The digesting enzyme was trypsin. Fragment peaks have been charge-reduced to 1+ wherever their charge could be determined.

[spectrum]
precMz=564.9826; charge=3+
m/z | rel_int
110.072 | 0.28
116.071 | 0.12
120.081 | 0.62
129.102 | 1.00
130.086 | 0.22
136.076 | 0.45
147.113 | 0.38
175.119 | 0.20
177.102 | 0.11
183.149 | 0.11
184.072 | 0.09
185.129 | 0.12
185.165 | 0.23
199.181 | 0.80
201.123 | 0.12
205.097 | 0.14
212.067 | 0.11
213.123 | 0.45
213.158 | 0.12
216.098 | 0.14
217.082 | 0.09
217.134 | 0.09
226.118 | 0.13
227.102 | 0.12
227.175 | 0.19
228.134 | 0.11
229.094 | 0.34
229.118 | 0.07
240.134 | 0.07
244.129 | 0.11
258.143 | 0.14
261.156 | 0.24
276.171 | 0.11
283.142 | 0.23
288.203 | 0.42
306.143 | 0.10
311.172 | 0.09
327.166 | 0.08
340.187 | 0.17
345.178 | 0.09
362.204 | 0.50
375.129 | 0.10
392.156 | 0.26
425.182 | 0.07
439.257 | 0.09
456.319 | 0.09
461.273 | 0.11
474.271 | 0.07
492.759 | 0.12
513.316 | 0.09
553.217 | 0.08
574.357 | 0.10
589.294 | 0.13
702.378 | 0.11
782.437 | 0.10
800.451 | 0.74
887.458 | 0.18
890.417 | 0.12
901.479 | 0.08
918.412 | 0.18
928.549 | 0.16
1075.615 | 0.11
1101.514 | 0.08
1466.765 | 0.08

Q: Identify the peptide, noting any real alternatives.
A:
#1 LLNNYFKPELVSQK	99%

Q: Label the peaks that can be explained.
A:
| m/z | ion |
|---|---|
| 147.113 | y1 |
| 362.204 | y3 |
| 461.273 | y4 |
| 574.357 | y5 |
| 800.451 | y7 |
| 928.549 | y8 |
| 1075.615 | y9 |
| 1466.765 | y12 |
| 227.175 | b2 |
| 129.102 | y1-H2O |
| 130.086 | y1-NH3 |
| 258.143 | y2-NH3 |
| 345.178 | y3-NH3 |
| 782.437 | y7-H2O |
| 199.181 | a2 |
| 340.187 | internal PEL |
| 392.156 | internal NNY |
| 425.182 | internal NYF |
| 439.257 | internal PELV |
| 120.081 | Imm-F |
| 136.076 | Imm-Y |